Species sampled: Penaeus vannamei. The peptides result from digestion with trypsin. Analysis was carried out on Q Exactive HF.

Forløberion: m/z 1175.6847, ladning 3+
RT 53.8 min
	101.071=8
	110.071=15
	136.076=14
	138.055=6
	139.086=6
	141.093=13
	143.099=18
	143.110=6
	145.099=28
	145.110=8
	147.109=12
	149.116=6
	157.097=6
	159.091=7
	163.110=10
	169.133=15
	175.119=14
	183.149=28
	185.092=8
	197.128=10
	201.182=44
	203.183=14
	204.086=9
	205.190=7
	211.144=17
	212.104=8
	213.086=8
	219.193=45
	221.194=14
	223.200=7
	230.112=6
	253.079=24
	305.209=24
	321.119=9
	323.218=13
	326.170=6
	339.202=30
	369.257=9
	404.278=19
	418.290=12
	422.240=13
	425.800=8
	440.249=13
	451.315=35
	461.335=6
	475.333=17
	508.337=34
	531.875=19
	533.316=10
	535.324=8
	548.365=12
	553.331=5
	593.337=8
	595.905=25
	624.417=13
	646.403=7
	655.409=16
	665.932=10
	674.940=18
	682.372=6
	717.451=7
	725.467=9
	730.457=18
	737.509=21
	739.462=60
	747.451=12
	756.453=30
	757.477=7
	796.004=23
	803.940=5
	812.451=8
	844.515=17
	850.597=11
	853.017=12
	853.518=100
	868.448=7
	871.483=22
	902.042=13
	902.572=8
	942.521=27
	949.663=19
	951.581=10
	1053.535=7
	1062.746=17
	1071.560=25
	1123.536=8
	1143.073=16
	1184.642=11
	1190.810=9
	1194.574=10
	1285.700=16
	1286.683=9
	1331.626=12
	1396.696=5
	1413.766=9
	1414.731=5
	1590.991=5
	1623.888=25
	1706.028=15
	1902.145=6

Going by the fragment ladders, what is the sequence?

Since the precursor at m/z 1175.6847 has charge 3+, its neutral mass is 3524.032 Da.

y-ion ladder, read starting at the C-terminus, from H2O plus a proton (19.018):
y1 451.315: +432.297 = K(+304.21)
y2 508.337: +57.022 = G
y3 655.409: +147.072 = F
y4 756.453: +101.044 = T
y5 871.483: +115.030 = D
y6 942.521: +71.038 = A
y7 1071.560: +129.039 = E
y8 1184.642: +113.082 = L/I
y9 1285.700: +101.058 = T
y10 1413.766: +128.066 = Q
y12 1623.888: +210.122 = possibly L/I + P
Spacing between the final y ion and MH+: 1901.15 = a gap, not read here

Series: b; read from: N-terminus; start: a proton (1.007):
b1 737.509: +736.502 = K(+304.21) with the terminal +304.21
b2 850.597: +113.088 = L/I
b3 949.663: +99.066 = V
b4 1062.746: +113.083 = L/I
b5 1190.810: +128.064 = Q
b? 1590.991: +400.181 = a gap, not read here
b? 1706.028: +115.037 = D
b? 1902.145: +196.117 = possibly P + V

That gives [iTRAQ8plex]-K[iTRAQ8plex]LVLQ(400.181 Da)D(196.117 Da)(210.122 Da)QTLEADTFGK[iTRAQ8plex]; these steps do not settle the rest. I and L are not distinguished.

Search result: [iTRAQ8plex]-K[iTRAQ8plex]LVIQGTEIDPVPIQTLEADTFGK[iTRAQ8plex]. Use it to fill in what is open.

Gap 400.181 -> GTEI (400.196)
Gap 196.117 -> PV (196.121)
Gap 210.122 -> PI (210.137)
The whole peptide comes to 3524.027 Da, against 3524.032 measured.

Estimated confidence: almost certain
Peak assignments:
853.518,b10++
739.462,b8++
451.315,y1
508.337,y2
339.202,int(PIQ)
756.453,y4
183.149,int(PI-CO)
942.521,y6
595.905,b5++
1623.888,y12
1071.560,y7
796.004,b9++
871.483,y5
737.509,b1
949.663,b3
531.875,b4++
730.457,b8-H2O++
674.940,b7++
211.144,int(PI)
1062.746,b4
475.333,b3++
844.515,b10-H2O++
655.409,y3
1285.700,y9
169.133,int(PV-CO)
1706.028,b10
440.249,int(PIQT)
624.417,b6++
902.042,b11++
1184.642,y8
850.597,b2
665.932,b7-H2O++
951.581,b12++
197.128,int(PV)
1190.810,b5
369.257,b1++
1413.766,y10
425.800,b2++
213.086,int(DP)
212.104,int(QT-H2O)
812.451,y12++
535.324,int(PVPIQ)
185.092,int(DP-CO)
101.071,immonium Q
1053.535,y7-H2O
1902.145,b12
230.112,int(QT)
682.372,int(PIQTLE)
326.170,int(IDP)
1590.991,b9
803.940,y12-NH3++
553.331,int(PIQTL)